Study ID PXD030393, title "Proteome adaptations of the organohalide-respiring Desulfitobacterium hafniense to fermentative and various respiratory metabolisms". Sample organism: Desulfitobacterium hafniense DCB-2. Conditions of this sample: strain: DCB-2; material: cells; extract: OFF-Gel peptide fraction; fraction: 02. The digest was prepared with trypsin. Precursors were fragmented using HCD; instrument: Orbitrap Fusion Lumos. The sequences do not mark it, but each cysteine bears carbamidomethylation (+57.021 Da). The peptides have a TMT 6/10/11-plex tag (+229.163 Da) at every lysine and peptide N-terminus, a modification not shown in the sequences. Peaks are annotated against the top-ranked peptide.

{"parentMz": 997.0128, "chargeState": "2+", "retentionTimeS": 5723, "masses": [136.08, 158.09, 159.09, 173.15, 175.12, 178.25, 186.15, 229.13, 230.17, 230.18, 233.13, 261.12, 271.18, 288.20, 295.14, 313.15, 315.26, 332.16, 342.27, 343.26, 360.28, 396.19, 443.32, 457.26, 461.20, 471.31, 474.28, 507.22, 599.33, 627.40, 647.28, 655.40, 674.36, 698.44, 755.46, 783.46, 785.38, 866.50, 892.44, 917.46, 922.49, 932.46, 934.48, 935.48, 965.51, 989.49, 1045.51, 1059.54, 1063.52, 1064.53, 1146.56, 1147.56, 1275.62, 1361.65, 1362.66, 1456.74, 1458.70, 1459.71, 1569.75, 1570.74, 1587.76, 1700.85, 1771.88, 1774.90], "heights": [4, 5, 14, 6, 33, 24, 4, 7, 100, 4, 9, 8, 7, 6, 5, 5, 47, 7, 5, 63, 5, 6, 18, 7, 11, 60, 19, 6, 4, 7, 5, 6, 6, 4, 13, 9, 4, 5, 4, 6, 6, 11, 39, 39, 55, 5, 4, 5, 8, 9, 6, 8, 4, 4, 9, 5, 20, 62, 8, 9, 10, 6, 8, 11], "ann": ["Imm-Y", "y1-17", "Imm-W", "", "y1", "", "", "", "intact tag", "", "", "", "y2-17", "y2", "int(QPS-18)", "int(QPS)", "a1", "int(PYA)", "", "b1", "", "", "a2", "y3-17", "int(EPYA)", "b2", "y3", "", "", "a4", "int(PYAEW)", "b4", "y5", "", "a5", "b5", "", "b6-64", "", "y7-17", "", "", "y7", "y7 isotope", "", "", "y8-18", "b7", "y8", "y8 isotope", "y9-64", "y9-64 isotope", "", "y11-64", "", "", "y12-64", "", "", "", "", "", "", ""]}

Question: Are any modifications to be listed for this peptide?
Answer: Yes (oxidation on M6).

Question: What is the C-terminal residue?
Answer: The residue is arginine (R).

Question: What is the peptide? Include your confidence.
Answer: IQPSQM[Oxidation]EPYAEWLR
Probability: 99%

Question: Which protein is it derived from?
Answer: Extracellular solute-binding protein family 1 (Dhaf_2627, B8FVE4), residues 231 to 244.